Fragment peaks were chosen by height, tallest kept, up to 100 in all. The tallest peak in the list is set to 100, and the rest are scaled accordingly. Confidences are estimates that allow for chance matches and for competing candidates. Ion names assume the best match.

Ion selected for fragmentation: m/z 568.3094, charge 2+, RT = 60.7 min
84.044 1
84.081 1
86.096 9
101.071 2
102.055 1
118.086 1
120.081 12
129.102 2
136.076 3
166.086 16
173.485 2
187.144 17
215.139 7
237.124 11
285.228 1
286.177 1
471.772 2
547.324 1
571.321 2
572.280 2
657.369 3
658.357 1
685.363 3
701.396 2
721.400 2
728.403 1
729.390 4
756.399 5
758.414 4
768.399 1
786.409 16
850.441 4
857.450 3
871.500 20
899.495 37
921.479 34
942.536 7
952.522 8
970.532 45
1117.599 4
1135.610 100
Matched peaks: [(166.086, "y(1)"), (237.124, "y(2)"), (721.400, "y(7)"), (850.441, "y(8)"), (921.479, "y(9)"), (215.139, "b(2)"), (286.177, "b(3)"), (571.321, "b(5)"), (658.357, "b(6)"), (729.390, "b(7)"), (786.409, "b(8)"), (899.495, "b(9)"), (970.532, "b(10)"), (768.399, "b(8)-H2O"), (952.522, "b(10)-H2O"), (187.144, "a(2)"), (701.396, "a(7)"), (758.414, "a(8)"), (871.500, "a(9)"), (942.536, "a(10)"), (1135.610, "p"), (84.044, "Imm-E-H2O"), (86.096, "Imm-L/I"), (102.055, "Imm-E"), (120.081, "Imm-F")]
Likeliest peptide: TLAERSAGLAF
Assignment confidence: 99%
PTMs: none; Monoisotopic mass: 1134.6033 Da; Explained intensity: 91%; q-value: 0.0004; Neutral mass: 1134.604 Da

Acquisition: Taxon: Homo sapiens. Sample conditions: run type: fraction series; strain: SK-N-MC expressing HLA-A*02:01; material: cells; health: Ewing sarcoma; treatment: untreated; extract: HLA class I peptides (bb7.2 immunoprecipitation); fraction: 2. The analysis was done without digesting the sample with a protease. Measurements were performed with Orbitrap Fusion as the instrument.